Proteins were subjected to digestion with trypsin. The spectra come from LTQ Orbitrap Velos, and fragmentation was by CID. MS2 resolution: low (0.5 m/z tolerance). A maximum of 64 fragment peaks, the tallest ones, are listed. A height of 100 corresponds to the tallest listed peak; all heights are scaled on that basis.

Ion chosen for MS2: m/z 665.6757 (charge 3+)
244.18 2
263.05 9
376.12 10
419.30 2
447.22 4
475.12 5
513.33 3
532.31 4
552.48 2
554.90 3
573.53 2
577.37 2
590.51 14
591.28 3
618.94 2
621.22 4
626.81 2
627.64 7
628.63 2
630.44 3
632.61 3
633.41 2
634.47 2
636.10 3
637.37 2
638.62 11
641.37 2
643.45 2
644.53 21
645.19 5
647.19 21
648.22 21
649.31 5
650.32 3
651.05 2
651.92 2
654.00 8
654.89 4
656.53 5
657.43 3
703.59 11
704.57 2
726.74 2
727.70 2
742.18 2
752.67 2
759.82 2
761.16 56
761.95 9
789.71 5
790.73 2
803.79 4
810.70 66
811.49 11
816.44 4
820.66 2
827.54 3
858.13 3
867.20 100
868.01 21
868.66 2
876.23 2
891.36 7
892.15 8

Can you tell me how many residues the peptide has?
18 residues long.

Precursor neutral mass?
The calculation (m/z − 1.00728) × 3 returns 1994.005 Da.

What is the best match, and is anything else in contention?
- DM(ox)LVDLLAEHDVDVAVPK, 99%

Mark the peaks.
867.20 is y16++; 810.70 is y15++; 761.16 is y14++; 647.19 is y12++; 590.51 is y11++; 703.59 is y13++; 376.12 is b3; 263.05 is b2; 475.12 is b4; 816.44 is b7; 513.33 is y5; 554.90 is y10++; 244.18 is y2; 577.37 is b10++

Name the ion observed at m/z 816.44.
That's b7 at m/z 816.44, in other words the first 7 residues (DMLVDLL), charge 1+.

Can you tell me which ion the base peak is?
At m/z 867.20 the ion is y16++, which denotes the last 16 residues (LVDLLAEHDVDVAVPK), charge 2+.